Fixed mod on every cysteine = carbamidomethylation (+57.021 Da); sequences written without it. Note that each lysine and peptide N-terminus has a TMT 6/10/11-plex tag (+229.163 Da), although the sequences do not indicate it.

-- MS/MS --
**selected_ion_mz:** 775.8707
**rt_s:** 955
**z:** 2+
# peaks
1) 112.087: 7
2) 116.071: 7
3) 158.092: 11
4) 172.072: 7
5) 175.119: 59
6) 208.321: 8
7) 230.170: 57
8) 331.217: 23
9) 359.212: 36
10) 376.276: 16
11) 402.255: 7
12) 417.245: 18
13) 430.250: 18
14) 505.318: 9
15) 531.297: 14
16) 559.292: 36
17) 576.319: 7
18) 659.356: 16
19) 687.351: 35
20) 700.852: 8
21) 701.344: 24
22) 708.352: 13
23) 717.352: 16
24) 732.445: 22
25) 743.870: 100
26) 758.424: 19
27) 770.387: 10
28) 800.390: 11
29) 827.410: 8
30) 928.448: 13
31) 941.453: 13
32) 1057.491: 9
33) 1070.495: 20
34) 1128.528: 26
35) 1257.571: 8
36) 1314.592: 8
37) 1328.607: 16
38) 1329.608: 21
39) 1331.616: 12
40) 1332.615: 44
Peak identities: y1 +R at 175.119; y3 +LE at 417.245; y6 +GNE at 717.352; b1 +E at 359.212; b2 +A at 430.250; b3 +E at 559.292; b4 +Q at 687.351; y1-17 at 158.092; y7-64 at 800.390; y8-64 at 928.448; y9-64 at 1057.491; y10-64 at 1128.528; b5-64 at 770.387; b6-64 at 827.410; b7-64 at 941.453; b8-64 at 1070.495; a1 at 331.217; a2 at 402.255; a3 at 531.297; a4 at 659.356; precursor-64^2 at 743.870; imm(R-17) at 112.087; tag ion at 230.170
Leading candidate: EAEQM(ox)GNELER, 99%
Calculated mass: 1549.7245 Da; Precursor error: +1.5 ppm; Explained intensity: 69%; Cleavages seen: 7 of 10; Precursor neutral mass: 1549.727 Da

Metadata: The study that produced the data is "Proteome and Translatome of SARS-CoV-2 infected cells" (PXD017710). The sample material stems from Homo sapiens. Proteolytic enzyme: trypsin. Instrument: Q Exactive HF (fragmentation by HCD).